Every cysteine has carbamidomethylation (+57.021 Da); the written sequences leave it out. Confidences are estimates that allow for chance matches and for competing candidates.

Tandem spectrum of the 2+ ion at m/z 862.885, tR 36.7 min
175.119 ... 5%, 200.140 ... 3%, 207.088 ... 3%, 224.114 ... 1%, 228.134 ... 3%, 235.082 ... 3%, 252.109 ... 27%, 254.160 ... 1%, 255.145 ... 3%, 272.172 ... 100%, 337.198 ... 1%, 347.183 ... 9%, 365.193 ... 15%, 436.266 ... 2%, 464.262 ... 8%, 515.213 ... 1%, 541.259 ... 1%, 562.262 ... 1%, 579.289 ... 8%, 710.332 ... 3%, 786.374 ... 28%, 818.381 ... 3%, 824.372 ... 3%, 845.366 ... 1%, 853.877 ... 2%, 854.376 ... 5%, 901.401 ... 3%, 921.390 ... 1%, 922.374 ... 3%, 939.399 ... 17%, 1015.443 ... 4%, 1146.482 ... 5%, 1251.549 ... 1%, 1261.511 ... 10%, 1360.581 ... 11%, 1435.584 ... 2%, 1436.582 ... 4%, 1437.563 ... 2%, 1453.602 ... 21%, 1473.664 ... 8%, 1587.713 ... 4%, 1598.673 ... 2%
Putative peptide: HNIVDMNDPSQSDPR
Match probability: 99%
Formula: C69H109N23O27S
Calculated monoisotopic mass: 1723.7584 Da
Bonds covered: 11 of 14
Protein: Succinate--CoA ligase [ADP-forming] subunit beta (sucC, A0ABX6EIR5)
Location: 227-241
Neutral mass: 1723.755 Da
What each peak is:
175.119 ... 5% y1, 200.140 ... 3% int(NI-28), 207.088 ... 3% unknown, 224.114 ... 1% a2, 228.134 ... 3% int(NI), 235.082 ... 3% b2-17, 252.109 ... 27% b2, 254.160 ... 1% y2-18, 255.145 ... 3% y2-17, 272.172 ... 100% y2, 337.198 ... 1% a3, 347.183 ... 9% b3-18, 365.193 ... 15% b3, 436.266 ... 2% a4, 464.262 ... 8% b4, 515.213 ... 1% int(PSQSD), 541.259 ... 1% unknown, 562.262 ... 1% b5-17, 579.289 ... 8% b5, 710.332 ... 3% b6, 786.374 ... 28% y7, 818.381 ... 3% unknown, 824.372 ... 3% b7, 845.366 ... 1% unknown, 853.877 ... 2% p-18^2, 854.376 ... 5% p-17^2, 901.401 ... 3% y8, 921.390 ... 1% b8-18, 922.374 ... 3% b8-17, 939.399 ... 17% b8, 1015.443 ... 4% y9, 1146.482 ... 5% y10, 1251.549 ... 1% b11, 1261.511 ... 10% y11, 1360.581 ... 11% y12, 1435.584 ... 2% b13-18, 1436.582 ... 4% b13-17, 1437.563 ... 2% unknown, 1453.602 ... 21% b13, 1473.664 ... 8% y13, 1587.713 ... 4% y14, 1598.673 ... 2% unknown

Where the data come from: The sample derives from Methylocystis hydrogenophila. Experimental condition: strain: SC2; material: cells. The protease used was trypsin. These spectra were measured on Q Exactive.